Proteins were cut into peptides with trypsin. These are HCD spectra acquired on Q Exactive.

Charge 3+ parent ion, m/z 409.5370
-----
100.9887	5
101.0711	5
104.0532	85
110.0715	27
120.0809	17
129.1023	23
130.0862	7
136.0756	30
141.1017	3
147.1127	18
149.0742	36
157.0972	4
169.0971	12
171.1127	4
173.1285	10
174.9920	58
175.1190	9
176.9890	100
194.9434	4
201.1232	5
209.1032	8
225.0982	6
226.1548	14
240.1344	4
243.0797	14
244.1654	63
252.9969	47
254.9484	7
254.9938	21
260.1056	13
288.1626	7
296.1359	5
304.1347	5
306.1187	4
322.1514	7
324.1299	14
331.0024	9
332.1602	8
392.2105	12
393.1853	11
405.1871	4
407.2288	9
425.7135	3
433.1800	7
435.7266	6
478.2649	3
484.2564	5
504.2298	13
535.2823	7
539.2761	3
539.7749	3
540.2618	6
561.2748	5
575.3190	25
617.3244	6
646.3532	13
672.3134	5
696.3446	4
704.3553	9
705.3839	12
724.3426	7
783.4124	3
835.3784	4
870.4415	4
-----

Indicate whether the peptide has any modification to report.
No.

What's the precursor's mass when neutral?
1225.589 Da, i.e. (m/z − 1.00728) × 3.

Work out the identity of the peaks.
ion	m/z
y(1)+ +K	147.1127
y(2)+ +P	244.1654
y(3)+ +Y	407.2288
y(4)+ +A	478.2649
y(5)+ +P	575.3190
y(5)++	288.1626
y(6)+ +A	646.3532
y(7)+ +H	783.4124
y(7)++	392.2105
y(8)+ +S	870.4415
y(8)++	435.7266
y(9)++ +P	484.2564
b(2)+ +MQ	260.1056
y(1)-H2O+	129.1023
y(1)-NH3+	130.0862
y(2)-H2O+	226.1548
y(10)-H2O++	539.2761
b(2)-NH3+	243.0797
internal APA	240.1344
internal SHA	296.1359
internal PSH	322.1514
internal PAY	332.1602
internal PSHA	393.1853
internal PSHAPA	561.2748
imm(Q)	101.0711
imm(M)	104.0532
imm(H)	110.0715
imm(Y)	136.0756
y(10)-H2O++ isotope	539.7749

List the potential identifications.
#1 MQPSHAPAYPK, 99%